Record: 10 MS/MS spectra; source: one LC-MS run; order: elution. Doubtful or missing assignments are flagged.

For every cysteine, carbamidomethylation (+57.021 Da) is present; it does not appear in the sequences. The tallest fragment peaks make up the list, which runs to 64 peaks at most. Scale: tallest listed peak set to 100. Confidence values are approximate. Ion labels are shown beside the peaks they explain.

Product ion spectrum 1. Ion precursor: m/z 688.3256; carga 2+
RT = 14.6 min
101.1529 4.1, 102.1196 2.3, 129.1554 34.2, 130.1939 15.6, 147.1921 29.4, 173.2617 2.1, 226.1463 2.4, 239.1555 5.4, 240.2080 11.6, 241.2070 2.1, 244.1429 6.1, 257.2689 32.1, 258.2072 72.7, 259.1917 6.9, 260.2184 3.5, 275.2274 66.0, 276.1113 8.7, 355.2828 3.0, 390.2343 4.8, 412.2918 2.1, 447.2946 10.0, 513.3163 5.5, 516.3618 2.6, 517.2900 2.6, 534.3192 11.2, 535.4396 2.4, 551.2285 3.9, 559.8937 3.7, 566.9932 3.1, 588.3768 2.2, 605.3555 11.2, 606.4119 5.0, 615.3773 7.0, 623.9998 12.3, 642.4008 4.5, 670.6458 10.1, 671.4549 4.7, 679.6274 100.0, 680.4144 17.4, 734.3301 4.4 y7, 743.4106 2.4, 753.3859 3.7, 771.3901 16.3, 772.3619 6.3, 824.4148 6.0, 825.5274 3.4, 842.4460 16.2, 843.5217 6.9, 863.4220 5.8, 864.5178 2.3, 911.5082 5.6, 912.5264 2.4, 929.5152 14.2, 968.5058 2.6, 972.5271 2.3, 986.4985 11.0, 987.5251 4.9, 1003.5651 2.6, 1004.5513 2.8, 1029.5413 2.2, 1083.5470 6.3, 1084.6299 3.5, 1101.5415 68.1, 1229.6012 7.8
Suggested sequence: ENLREEASGDQK 0.55
Neutral mass: 1374.637 Da

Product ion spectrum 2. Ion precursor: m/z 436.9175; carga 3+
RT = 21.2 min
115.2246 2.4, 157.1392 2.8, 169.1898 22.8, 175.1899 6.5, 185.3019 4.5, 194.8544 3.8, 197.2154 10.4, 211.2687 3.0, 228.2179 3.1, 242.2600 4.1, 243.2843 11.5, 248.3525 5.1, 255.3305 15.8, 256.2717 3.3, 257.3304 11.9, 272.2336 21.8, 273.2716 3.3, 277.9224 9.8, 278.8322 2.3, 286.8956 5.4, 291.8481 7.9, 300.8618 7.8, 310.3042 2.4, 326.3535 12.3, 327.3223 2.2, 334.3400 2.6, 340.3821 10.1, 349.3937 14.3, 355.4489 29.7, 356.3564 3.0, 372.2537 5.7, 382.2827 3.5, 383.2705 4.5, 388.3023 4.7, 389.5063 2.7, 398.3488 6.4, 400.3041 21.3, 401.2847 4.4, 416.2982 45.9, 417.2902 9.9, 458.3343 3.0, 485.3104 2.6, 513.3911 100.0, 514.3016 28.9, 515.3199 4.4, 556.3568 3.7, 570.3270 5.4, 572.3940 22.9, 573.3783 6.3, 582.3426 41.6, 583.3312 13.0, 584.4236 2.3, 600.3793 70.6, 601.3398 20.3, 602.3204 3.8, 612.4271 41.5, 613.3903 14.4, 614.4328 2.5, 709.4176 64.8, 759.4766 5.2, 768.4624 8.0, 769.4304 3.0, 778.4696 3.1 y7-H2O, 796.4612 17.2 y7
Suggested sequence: ARSTPSPVLQPR 0.60
Neutral mass: 1307.731 Da

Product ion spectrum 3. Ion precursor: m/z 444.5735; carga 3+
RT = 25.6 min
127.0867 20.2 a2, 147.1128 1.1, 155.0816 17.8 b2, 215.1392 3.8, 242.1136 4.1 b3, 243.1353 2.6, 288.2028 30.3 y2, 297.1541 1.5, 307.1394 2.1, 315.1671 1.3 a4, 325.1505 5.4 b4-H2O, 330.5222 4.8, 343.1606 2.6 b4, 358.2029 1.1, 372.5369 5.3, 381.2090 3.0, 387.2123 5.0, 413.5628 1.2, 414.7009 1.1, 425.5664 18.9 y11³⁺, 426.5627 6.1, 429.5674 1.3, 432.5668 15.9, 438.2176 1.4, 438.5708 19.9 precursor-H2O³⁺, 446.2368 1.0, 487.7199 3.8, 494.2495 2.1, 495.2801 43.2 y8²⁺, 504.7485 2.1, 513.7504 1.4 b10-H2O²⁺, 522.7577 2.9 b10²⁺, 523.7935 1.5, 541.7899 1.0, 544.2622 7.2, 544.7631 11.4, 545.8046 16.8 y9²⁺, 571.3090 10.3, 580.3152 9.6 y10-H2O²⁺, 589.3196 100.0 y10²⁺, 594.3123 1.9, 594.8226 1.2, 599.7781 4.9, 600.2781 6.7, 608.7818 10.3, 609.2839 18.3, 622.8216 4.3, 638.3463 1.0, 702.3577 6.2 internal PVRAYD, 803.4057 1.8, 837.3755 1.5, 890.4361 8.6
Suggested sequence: GPSTPVRAYDLR 0.90
Mass error: -0.5 ppm
Neutral mass: 1330.699 Da
Residues whose order the peaks leave open: P5-D10, L11-R12

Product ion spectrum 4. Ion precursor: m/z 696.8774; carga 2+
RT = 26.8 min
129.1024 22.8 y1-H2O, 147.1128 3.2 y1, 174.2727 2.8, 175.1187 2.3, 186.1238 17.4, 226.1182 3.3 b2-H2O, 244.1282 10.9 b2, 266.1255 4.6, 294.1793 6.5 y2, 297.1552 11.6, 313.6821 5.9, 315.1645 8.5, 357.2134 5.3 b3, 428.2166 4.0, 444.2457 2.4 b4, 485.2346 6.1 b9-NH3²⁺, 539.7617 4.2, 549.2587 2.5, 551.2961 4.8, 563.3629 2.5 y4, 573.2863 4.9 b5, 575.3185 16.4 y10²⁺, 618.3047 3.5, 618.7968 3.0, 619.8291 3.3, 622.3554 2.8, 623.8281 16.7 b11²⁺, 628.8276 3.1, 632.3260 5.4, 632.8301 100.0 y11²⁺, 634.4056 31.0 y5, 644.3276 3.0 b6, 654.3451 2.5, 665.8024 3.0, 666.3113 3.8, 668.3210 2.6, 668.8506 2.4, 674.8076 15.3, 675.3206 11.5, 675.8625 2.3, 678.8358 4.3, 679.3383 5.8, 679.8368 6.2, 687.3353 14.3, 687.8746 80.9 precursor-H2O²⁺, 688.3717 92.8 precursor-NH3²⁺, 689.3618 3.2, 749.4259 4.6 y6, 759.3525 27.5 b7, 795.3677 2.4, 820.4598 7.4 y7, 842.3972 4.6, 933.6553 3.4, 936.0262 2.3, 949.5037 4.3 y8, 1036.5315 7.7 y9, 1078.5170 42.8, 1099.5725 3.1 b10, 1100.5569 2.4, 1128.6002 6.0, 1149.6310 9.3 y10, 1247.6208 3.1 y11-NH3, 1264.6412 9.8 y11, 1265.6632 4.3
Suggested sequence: KDLSEADARIFK 0.99
Mass error: -0.5 ppm
Neutral mass: 1391.740 Da
Residues whose order the peaks leave open: R9-I10

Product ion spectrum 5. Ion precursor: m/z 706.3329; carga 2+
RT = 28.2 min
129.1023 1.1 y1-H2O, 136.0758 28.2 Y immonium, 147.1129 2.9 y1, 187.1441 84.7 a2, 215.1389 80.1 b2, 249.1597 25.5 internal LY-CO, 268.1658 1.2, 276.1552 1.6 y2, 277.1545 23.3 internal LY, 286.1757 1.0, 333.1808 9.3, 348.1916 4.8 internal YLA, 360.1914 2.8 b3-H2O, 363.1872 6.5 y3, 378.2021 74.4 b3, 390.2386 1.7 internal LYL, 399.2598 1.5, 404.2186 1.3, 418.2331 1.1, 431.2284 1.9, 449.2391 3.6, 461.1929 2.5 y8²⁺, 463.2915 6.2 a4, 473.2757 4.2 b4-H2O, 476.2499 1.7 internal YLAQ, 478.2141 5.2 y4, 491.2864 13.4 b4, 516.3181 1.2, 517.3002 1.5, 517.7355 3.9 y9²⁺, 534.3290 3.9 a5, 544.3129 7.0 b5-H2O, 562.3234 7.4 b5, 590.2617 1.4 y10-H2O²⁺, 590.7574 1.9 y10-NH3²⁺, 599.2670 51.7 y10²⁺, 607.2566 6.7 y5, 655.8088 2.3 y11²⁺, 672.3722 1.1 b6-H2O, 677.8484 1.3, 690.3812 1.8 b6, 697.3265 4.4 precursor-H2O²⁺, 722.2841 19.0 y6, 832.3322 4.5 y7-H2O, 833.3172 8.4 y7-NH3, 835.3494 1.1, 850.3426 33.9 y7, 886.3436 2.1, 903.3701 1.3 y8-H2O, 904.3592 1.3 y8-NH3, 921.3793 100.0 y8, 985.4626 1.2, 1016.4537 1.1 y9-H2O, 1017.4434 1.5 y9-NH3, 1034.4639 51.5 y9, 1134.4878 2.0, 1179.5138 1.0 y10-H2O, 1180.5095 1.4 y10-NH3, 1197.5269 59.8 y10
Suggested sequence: TLYLAQDEDSEK 0.99
Mass error: -0.1 ppm
Neutral mass: 1410.651 Da
Residues whose order the peaks leave open: none

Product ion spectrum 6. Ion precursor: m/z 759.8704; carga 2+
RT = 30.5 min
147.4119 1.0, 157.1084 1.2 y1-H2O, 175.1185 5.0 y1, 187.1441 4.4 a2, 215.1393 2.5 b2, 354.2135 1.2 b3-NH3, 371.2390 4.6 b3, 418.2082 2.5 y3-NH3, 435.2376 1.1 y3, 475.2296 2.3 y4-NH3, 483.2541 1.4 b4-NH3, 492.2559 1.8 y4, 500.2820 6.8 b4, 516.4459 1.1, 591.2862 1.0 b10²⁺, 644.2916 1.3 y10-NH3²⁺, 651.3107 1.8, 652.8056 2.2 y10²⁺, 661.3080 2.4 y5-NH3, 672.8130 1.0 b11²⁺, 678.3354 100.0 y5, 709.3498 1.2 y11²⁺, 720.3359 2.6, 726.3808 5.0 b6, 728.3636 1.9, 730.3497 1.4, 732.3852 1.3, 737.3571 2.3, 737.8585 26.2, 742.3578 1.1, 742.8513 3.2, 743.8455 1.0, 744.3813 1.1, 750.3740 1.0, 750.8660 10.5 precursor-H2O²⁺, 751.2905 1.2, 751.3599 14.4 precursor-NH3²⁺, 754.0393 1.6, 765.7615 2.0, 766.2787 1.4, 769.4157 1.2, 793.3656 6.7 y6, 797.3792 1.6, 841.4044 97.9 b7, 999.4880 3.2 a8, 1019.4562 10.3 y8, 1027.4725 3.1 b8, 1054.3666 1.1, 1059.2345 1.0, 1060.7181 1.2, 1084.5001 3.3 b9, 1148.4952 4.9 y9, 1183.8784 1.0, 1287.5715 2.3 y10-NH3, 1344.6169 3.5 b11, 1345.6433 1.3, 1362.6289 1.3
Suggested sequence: TIREPEDWGPYR 0.99
Mass error: -0.0 ppm
Neutral mass: 1517.726 Da
Residues whose order the peaks leave open: P5-E6

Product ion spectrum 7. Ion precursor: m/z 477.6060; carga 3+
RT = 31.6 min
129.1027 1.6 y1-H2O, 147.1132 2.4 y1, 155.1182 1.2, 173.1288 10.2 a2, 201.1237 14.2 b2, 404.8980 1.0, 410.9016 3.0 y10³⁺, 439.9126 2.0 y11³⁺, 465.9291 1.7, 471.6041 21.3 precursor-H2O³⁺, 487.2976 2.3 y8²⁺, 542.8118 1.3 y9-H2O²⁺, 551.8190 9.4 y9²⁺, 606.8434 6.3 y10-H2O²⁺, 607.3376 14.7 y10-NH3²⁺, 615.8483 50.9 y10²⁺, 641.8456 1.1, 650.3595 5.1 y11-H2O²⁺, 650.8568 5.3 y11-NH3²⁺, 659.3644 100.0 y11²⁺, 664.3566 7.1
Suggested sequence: LSQECLKQLAIK 0.90
Mass error: -0.1 ppm
Neutral mass: 1429.796 Da
Residues whose order the peaks leave open: C5-I11

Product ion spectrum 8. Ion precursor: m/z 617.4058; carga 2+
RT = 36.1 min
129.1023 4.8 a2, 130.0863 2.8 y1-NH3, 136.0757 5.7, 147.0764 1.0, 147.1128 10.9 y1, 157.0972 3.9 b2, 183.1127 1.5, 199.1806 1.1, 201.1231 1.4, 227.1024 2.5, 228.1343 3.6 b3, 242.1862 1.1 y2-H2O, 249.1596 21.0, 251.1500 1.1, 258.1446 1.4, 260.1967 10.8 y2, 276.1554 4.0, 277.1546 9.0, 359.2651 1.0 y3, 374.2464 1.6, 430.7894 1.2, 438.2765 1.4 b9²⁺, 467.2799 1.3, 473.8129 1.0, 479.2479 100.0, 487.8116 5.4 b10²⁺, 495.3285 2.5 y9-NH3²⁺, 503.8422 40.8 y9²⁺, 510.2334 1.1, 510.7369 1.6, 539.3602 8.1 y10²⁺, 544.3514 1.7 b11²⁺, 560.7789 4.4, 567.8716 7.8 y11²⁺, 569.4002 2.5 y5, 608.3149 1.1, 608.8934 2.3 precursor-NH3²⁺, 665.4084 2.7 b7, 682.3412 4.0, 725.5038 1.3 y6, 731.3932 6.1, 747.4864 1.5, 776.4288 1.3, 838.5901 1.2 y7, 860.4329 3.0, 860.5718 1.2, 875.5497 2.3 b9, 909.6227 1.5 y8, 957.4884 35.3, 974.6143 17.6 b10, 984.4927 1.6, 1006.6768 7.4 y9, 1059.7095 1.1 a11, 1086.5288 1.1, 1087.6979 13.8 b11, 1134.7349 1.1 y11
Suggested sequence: VGAPALRPLVIK 0.99
Mass error: +0.1 ppm
Neutral mass: 1232.797 Da
Residues whose order the peaks leave open: P8-L9

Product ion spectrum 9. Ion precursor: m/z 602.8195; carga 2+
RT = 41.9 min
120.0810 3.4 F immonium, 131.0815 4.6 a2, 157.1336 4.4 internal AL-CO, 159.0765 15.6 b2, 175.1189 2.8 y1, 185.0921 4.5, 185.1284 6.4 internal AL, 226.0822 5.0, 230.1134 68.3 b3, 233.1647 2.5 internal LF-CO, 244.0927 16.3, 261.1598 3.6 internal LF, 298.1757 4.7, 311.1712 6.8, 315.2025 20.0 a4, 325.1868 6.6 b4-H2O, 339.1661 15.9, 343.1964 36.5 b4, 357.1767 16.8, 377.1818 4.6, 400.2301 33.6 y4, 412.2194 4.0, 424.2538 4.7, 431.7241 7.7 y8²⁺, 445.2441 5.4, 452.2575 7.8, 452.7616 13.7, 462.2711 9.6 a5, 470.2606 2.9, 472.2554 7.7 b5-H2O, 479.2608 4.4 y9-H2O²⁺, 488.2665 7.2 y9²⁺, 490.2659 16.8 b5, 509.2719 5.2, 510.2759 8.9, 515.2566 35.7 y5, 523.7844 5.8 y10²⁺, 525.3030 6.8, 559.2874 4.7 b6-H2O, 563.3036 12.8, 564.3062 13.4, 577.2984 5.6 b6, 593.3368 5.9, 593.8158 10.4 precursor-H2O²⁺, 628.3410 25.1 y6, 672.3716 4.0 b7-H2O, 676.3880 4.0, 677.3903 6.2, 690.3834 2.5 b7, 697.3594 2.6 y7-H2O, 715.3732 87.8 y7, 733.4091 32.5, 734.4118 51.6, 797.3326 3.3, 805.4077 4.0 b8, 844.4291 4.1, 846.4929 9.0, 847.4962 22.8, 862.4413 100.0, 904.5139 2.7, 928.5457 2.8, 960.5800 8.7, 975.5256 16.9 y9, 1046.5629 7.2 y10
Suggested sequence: SAALFSLDGPAR 0.99
Mass error: -0.3 ppm
Neutral mass: 1203.624 Da
Residues whose order the peaks leave open: S1-A2, G9-A11

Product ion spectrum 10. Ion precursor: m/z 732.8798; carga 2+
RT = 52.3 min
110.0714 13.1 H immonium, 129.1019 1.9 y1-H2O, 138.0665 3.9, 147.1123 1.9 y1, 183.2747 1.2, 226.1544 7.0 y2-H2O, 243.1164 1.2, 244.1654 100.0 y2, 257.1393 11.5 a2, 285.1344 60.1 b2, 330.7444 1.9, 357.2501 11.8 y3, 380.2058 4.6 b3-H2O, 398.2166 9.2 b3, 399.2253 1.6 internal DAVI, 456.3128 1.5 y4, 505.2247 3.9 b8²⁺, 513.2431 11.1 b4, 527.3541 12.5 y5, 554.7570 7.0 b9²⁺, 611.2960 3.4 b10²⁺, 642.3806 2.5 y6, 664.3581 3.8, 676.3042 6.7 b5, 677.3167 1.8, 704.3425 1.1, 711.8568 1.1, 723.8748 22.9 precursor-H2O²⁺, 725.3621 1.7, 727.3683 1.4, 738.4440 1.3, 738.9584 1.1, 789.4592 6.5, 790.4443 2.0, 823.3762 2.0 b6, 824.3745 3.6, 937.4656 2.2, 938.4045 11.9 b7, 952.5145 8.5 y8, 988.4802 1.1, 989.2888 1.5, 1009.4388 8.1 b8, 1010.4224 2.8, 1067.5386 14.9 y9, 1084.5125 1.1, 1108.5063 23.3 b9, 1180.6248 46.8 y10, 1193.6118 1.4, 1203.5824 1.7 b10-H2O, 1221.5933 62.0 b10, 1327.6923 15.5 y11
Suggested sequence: HFLDYFDAVIPK 0.99
Mass error: +0.1 ppm
Neutral mass: 1463.745 Da
Residues whose order the peaks leave open: none

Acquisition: Sample details: run type: standard. The peptide ions were fragmented by HCD. The peptides are synthetic standards.